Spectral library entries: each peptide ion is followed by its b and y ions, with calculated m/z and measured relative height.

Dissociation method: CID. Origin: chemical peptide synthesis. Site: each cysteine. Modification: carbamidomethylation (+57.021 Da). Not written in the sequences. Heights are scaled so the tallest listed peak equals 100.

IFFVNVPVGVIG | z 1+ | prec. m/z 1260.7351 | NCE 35
<pre>
MZ 507.297 INT 1 <b4+>
MZ 541.334 INT 61 <y6+>
MZ 621.340 INT 4 <b5+>
MZ 640.403 INT 5 <y7+>
MZ 720.408 INT 34 <b6+>
MZ 754.446 INT 5 <y8+>
MZ 817.461 INT 3 <b7+>
MZ 853.514 INT 2 <y9+>
MZ 916.529 INT 10 <b8+>
MZ 973.551 INT 15 <b9+>
MZ 1000.583 INT 5 <y10+>
MZ 1072.619 INT 99 <b10+>
MZ 1147.651 INT 1 <y11+>
MZ 1185.703 INT 100 <b11+>
</pre>

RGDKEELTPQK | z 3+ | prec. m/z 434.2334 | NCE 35
<pre>
MZ 147.113 INT 18 <y1+>
MZ 186.616 INT 2 <y3++>
MZ 214.130 INT 5 <b2+>
MZ 229.130 INT 3 <b4++>
MZ 237.140 INT 3 <y4++>
MZ 275.171 INT 11 <y2+>
MZ 293.682 INT 43 <y5++>
MZ 329.157 INT 49 <b3+>
MZ 358.203 INT 38 <y6++>
MZ 372.224 INT 90 <y3+>
MZ 414.714 INT 57 <b7++>
MZ 422.724 INT 28 <y7++>
MZ 457.252 INT 75 <b4+>
MZ 465.238 INT 25 <b8++>
MZ 473.272 INT 61 <y4+>
MZ 486.772 INT 10 <y8++>
MZ 513.764 INT 29 <b9++>
MZ 544.285 INT 6 <y9++>
MZ 572.796 INT 5 <y10++>
MZ 577.794 INT 90 <b10++>
MZ 586.294 INT 100 <b5+>
MZ 715.337 INT 43 <b6+>
MZ 828.421 INT 8 <b7+>
MZ 844.441 INT 6 <y7+>
MZ 929.469 INT 15 <b8+>
</pre>

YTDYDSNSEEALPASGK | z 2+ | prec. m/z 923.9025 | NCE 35
<pre>
MZ 291.166 INT 6 <y3+>
MZ 362.203 INT 4 <y4+>
MZ 380.145 INT 3 <b3+>
MZ 459.256 INT 100 <y5+>
MZ 543.209 INT 2 <b4+>
MZ 572.340 INT 14 <y6+>
MZ 643.377 INT 8 <y7+>
MZ 658.235 INT 6 <b5+>
MZ 734.334 INT 1 <y14++>
MZ 745.268 INT 2 <b6+>
MZ 772.420 INT 8 <y8+>
MZ 842.371 INT 3 <y16++>
MZ 859.310 INT 3 <b7+>
MZ 901.463 INT 5 <y9+>
MZ 988.495 INT 7 <y10+>
MZ 1075.385 INT 2 <b9+>
MZ 1102.537 INT 4 <y11+>
MZ 1189.570 INT 9 <y12+>
MZ 1204.428 INT 2 <b10+>
MZ 1275.465 INT 4 <b11+>
MZ 1304.596 INT 6 <y13+>
MZ 1388.549 INT 18 <b12+>
</pre>

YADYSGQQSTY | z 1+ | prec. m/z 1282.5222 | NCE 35
<pre>
MZ 498.219 INT 7 <y4+>
MZ 513.198 INT 5 <b4+>
MZ 600.230 INT 11 <b5+>
MZ 626.278 INT 7 <y5+>
MZ 657.251 INT 5 <b6+>
MZ 683.299 INT 16 <y6+>
MZ 770.332 INT 26 <y7+>
MZ 785.310 INT 55 <b7+>
MZ 913.369 INT 100 <b8+>
MZ 933.395 INT 23 <y8+>
MZ 1000.401 INT 54 <b9+>
MZ 1048.422 INT 33 <y9+>
MZ 1101.448 INT 70 <b10+>
MZ 1119.459 INT 2 <y10+>
</pre>

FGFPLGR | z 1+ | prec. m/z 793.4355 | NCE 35
<pre>
MZ 345.224 INT 7 <y3+>
MZ 352.166 INT 15 <b3+>
MZ 442.277 INT 100 <y4+>
MZ 449.218 INT 27 <b4+>
MZ 562.302 INT 31 <b5+>
MZ 589.346 INT 47 <y5+>
MZ 619.324 INT 32 <b6+>
MZ 646.367 INT 31 <y6+>
</pre>

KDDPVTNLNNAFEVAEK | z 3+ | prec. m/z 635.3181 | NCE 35
<pre>
MZ 244.129 INT 1 <b2+>
MZ 276.155 INT 3 <y2+>
MZ 328.666 INT 1 <b6++>
MZ 347.193 INT 11 <y3+>
MZ 359.156 INT 5 <b3+>
MZ 361.690 INT 7 <y6++>
MZ 385.688 INT 3 <b7++>
MZ 397.208 INT 2 <y7++>
MZ 442.230 INT 11 <b8++>
MZ 446.261 INT 11 <y4+>
MZ 454.230 INT 5 <y8++>
MZ 456.209 INT 2 <b4+>
MZ 499.251 INT 9 <b9++>
MZ 511.251 INT 12 <y9++>
MZ 555.277 INT 18 <b5+>
MZ 556.273 INT 32 <b10++>
MZ 567.793 INT 8 <y10++>
MZ 575.304 INT 27 <y5+>
MZ 591.791 INT 100 <b11++>
MZ 624.815 INT 25 <y11++>
MZ 656.325 INT 14 <b6+>
MZ 665.325 INT 9 <b12++>
MZ 675.338 INT 12 <y12++>
MZ 722.372 INT 91 <y6+>
MZ 724.873 INT 6 <y13++>
MZ 729.847 INT 9 <b13++>
MZ 770.368 INT 25 <b7+>
MZ 773.399 INT 5 <y14++>
MZ 779.381 INT 10 <b14++>
MZ 793.409 INT 24 <y7+>
MZ 814.899 INT 8 <b15++>
MZ 830.912 INT 2 <y15++>
MZ 879.421 INT 9 <b16++>
MZ 883.452 INT 12 <b8+>
MZ 888.426 INT 4 <y16++>
MZ 907.452 INT 19 <y8+>
MZ 997.495 INT 4 <b9+>
MZ 1021.495 INT 16 <y9+>
MZ 1134.579 INT 1 <y10+>
MZ 1182.575 INT 2 <b11+>
</pre>

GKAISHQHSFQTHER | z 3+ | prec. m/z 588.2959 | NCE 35
<pre>
MZ 175.119 INT 1 <y1+>
MZ 186.124 INT 4 <b2+>
MZ 257.161 INT 3 <b3+>
MZ 370.245 INT 3 <b4+>
MZ 409.201 INT 1 <y6++>
MZ 430.230 INT 9 <b8++>
MZ 441.220 INT 3 <y3+>
MZ 452.717 INT 5 <y7++>
MZ 457.277 INT 1 <b5+>
MZ 473.746 INT 6 <b9++>
MZ 521.247 INT 11 <y8++>
MZ 542.268 INT 9 <y4+>
MZ 547.281 INT 9 <b10++>
MZ 594.336 INT 2 <b6+>
MZ 611.310 INT 6 <b11++>
MZ 653.805 INT 7 <y10++>
MZ 661.834 INT 1 <b12++>
MZ 670.327 INT 4 <y5+>
MZ 697.321 INT 45 <y11++>
MZ 722.394 INT 3 <b7+>
MZ 730.363 INT 3 <b13++>
MZ 753.863 INT 38 <y12++>
MZ 789.382 INT 100 <y13++>
MZ 794.884 INT 12 <b14++>
MZ 817.395 INT 8 <y6+>
MZ 859.453 INT 4 <b8+>
MZ 904.427 INT 9 <y7+>
MZ 1041.486 INT 2 <y8+>
</pre>

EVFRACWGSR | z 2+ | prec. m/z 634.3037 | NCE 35
<pre>
MZ 229.118 INT 2 <b2+>
MZ 262.151 INT 2 <y2+>
MZ 302.166 INT 2 <b5++>
MZ 319.172 INT 5 <y3+>
MZ 368.663 INT 1 <y6++>
MZ 382.181 INT 11 <b6++>
MZ 446.714 INT 5 <y7++>
MZ 475.221 INT 6 <b7++>
MZ 503.732 INT 8 <b8++>
MZ 505.252 INT 15 <y4+>
MZ 520.248 INT 8 <y8++>
MZ 532.288 INT 7 <b4+>
MZ 547.248 INT 1 <b9++>
MZ 569.782 INT 51 <y9++>
MZ 603.325 INT 10 <b5+>
MZ 665.282 INT 12 <y5+>
MZ 736.320 INT 32 <y6+>
MZ 763.356 INT 100 <b6+>
MZ 949.435 INT 7 <b7+>
MZ 1006.456 INT 6 <b8+>
MZ 1093.488 INT 8 <b9+>
MZ 1138.557 INT 13 <y9+>
</pre>

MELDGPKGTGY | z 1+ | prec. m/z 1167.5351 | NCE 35
<pre>
MZ 340.150 INT 2 <y3+>
MZ 397.172 INT 2 <y4+>
MZ 489.201 INT 1 <b4+>
MZ 525.267 INT 8 <y5+>
MZ 622.320 INT 17 <y6+>
MZ 643.276 INT 6 <b6+>
MZ 679.341 INT 100 <y7+>
MZ 771.371 INT 13 <b7+>
MZ 794.368 INT 10 <y8+>
MZ 828.392 INT 15 <b8+>
MZ 907.452 INT 26 <y9+>
MZ 929.440 INT 30 <b9+>
MZ 986.461 INT 10 <b10+>
MZ 1036.495 INT 2 <y10+>
</pre>

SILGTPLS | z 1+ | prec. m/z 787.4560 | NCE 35
<pre>
MZ 314.207 INT 4 <b3+>
MZ 316.187 INT 100 <y3+>
MZ 371.229 INT 1 <b4+>
MZ 417.234 INT 9 <y4+>
MZ 472.277 INT 78 <b5+>
MZ 474.256 INT 15 <y5+>
MZ 569.329 INT 22 <b6+>
MZ 587.340 INT 59 <y6+>
MZ 682.413 INT 43 <b7+>
</pre>

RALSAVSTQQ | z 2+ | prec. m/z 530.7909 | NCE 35
<pre>
MZ 228.146 INT 1 <b2+>
MZ 275.135 INT 11 <y2+>
MZ 341.230 INT 7 <b3+>
MZ 376.183 INT 18 <y3+>
MZ 393.727 INT 2 <b8++>
MZ 428.262 INT 6 <b4+>
MZ 457.756 INT 8 <b9++>
MZ 463.215 INT 68 <y4+>
MZ 499.299 INT 17 <b5+>
MZ 562.283 INT 8 <y5+>
MZ 598.367 INT 100 <b6+>
MZ 633.320 INT 4 <y6+>
MZ 685.399 INT 19 <b7+>
MZ 720.352 INT 4 <y7+>
MZ 786.447 INT 22 <b8+>
MZ 833.436 INT 1 <y8+>
MZ 914.505 INT 53 <b9+>
</pre>

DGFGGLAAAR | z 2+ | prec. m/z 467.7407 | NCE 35
<pre>
MZ 173.056 INT 2 <b2+>
MZ 175.119 INT 4 <y1+>
MZ 246.156 INT 13 <y2+>
MZ 317.193 INT 29 <y3+>
MZ 320.124 INT 29 <b3+>
MZ 377.146 INT 20 <b4+>
MZ 381.716 INT 32 <y8++>
MZ 388.230 INT 64 <y4+>
MZ 410.227 INT 3 <y9++>
MZ 434.167 INT 6 <b5+>
MZ 501.314 INT 18 <y5+>
MZ 547.251 INT 28 <b6+>
MZ 558.336 INT 32 <y6+>
MZ 615.357 INT 100 <y7+>
MZ 618.288 INT 16 <b7+>
MZ 689.325 INT 8 <b8+>
MZ 760.362 INT 4 <b9+>
MZ 762.426 INT 4 <y8+>
</pre>